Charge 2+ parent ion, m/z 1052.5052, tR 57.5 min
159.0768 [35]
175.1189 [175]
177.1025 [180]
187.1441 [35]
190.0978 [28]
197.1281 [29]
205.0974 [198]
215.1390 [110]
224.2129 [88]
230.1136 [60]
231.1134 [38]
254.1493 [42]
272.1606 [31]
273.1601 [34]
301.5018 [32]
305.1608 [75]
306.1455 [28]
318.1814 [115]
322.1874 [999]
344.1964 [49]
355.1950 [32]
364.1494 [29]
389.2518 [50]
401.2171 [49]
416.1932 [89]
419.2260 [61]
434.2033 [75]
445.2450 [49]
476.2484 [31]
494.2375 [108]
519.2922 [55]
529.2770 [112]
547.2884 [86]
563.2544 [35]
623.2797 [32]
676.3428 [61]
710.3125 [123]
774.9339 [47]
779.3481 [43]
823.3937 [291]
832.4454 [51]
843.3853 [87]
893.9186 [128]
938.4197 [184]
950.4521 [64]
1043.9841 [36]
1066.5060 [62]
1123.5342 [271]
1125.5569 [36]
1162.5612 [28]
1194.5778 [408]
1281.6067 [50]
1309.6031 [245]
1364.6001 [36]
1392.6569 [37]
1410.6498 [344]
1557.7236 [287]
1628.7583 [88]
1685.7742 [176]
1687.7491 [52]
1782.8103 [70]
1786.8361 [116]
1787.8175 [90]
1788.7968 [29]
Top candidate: GFLTGAFTDAGKDLSEGDFR, secure
PTMs: none | Mass error: +2.4 ppm | Matched intensity: 85% | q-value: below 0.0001 | Precursor neutral mass: 2102.996 Da | Residues whose order the peaks leave open: G1-F2, G17-D18
Explained peaks: 159.0768 = internal TG, 175.1189 = y(1), 177.1025 = a(2), 187.1441 = internal LT-28, 197.1281 = internal LT-18, 205.0974 = b(2), 215.1390 = internal LT, 230.1136 = internal TGA, 254.1493 = internal LTG-18, 272.1606 = internal LTG, 305.1608 = y(2)-17, 318.1814 = b(3), 322.1874 = y(2), 364.1494 = internal FTD, 401.2171 = b(4)-18, 419.2260 = b(4), 476.2484 = b(5), 494.2375 = y(4), 519.2922 = a(6), 529.2770 = b(6)-18, 547.2884 = b(6), 623.2797 = y(5), 676.3428 = b(7)-18, 710.3125 = y(6), 779.3481 = y(14)^2, 823.3937 = y(7), 843.3853 = y(16)^2, 893.9186 = y(17)^2, 938.4197 = y(8), 950.4521 = y(18)^2, 1043.9841 = precursor-17^2, 1066.5060 = y(9), 1123.5342 = y(10), 1194.5778 = y(11), 1281.6067 = b(13), 1309.6031 = y(12), 1392.6569 = y(13)-18, 1410.6498 = y(13), 1557.7236 = y(14), 1628.7583 = y(15), 1685.7742 = y(16), 1782.8103 = b(18), 1786.8361 = y(17)

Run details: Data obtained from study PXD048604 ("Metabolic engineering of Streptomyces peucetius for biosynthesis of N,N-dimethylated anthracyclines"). The sample was sourced from Streptomyces peucetius subsp. caesius. Proteins were proteolysed with trypsin. How were the spectra acquired? On Q Exactive HF, using HCD.